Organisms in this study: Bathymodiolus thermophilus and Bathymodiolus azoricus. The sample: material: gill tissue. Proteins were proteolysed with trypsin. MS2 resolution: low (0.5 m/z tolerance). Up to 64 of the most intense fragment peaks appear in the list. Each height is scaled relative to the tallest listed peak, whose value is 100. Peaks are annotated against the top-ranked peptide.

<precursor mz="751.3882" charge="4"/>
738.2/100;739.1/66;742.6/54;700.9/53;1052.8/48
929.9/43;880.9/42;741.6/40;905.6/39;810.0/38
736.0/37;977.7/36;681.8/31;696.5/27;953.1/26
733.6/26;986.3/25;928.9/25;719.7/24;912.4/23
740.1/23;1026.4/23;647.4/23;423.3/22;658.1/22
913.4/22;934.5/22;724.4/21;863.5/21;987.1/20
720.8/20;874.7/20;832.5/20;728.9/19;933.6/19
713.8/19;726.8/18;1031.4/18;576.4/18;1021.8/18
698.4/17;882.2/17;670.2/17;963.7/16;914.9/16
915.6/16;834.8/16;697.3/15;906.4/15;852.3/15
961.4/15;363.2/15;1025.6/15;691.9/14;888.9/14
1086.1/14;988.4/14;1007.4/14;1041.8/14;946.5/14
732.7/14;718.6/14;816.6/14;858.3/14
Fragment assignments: {"363.2": "y3", "576.4": "y5", "647.4": "y6", "832.5": "y8", "1031.4": "y10", "742.6": "y14²⁺", "977.7": "y18²⁺", "738.2": "y21³⁺", "929.9": "b17²⁺", "1086.1": "b20²⁺", "863.5": "y16²⁺ or a8"}
Proposed sequence: VTSEVIYVSAIDEITHTIAQANANVDTK 0.99
PTMs: none
Monoisotopic mass: 3001.5244 Da
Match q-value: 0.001